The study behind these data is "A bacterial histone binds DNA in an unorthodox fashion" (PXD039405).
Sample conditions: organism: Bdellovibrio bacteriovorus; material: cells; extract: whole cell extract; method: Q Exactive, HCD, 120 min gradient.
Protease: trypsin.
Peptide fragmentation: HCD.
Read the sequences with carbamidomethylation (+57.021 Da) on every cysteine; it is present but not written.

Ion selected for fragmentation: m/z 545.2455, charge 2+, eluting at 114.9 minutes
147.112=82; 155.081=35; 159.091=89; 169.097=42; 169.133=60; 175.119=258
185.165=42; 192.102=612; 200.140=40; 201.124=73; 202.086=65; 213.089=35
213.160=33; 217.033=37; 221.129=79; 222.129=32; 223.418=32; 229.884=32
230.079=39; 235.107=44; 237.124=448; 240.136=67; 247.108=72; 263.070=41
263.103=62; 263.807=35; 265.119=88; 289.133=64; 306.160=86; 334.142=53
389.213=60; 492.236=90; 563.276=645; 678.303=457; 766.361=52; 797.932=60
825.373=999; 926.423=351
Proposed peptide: YTFDAWMR 99%
Modified residues: none
Elemental formula: C51H68N12O13S
Precursor error: +1.4 ppm
Cleavages seen: 7 of 7
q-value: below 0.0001
Measured neutral mass: 1088.476 Da
Ions assigned: 159.09 [imm W] | 175.12 [y1] | 235.11 [int FD-CO] | 237.12 [a2] | 247.11 [b2-H2O] | 263.10 [int FD] | 265.12 [b2] | 289.13 [y2-NH3] | 306.16 [y2] | 334.14 [int FDA] | 492.24 [y3] | 563.28 [y4] | 678.30 [y5] | 825.37 [y6] | 926.42 [y7]